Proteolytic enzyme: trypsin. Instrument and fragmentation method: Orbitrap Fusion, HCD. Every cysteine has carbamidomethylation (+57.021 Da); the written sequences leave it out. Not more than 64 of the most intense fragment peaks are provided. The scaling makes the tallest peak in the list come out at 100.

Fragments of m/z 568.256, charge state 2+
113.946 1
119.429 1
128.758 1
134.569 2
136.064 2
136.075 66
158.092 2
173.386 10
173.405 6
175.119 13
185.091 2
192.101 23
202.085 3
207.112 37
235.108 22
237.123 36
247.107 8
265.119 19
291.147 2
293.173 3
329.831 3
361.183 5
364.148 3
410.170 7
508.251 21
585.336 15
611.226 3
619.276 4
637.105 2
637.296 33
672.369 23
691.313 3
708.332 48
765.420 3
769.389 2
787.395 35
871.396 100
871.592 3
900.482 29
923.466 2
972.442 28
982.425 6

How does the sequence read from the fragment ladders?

Precursor (2+) at m/z 568.256: neutral mass 1134.497 Da.

y ions, from the C-terminus, starting at water plus a proton (19.018):
y1 175.119: +156.101 = R
y ion 361.183: +186.064 = a mass that would fit W, or A + D, or E + G
y ion 508.251: +147.068 = F
y ion 637.296: +129.045 = E
y ion 708.332: +71.036 = A
y ion 871.396: +163.064 = Y
y ion 972.442: +101.046 = T
From the last y ion up to MH+: 163.06 = Y

From these steps alone: YTYAEF[186.064 Da]R.

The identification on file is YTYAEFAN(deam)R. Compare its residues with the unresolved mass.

186.064: AN(deam), 186.064 by calculation
The peptide's calculated mass is 1134.498 Da.

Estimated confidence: 0.98
Interpreted peaks:
136.08 Imm-Y
158.09 y1-NH3
175.12 y1
207.11 internal YA-CO
235.11 internal YA
237.12 a2
247.11 b2-H2O
265.12 b2
361.18 y3
364.15 internal YAE
410.17 b3-H2O
508.25 y4
637.30 y5
708.33 y6
871.40 y7
972.44 y8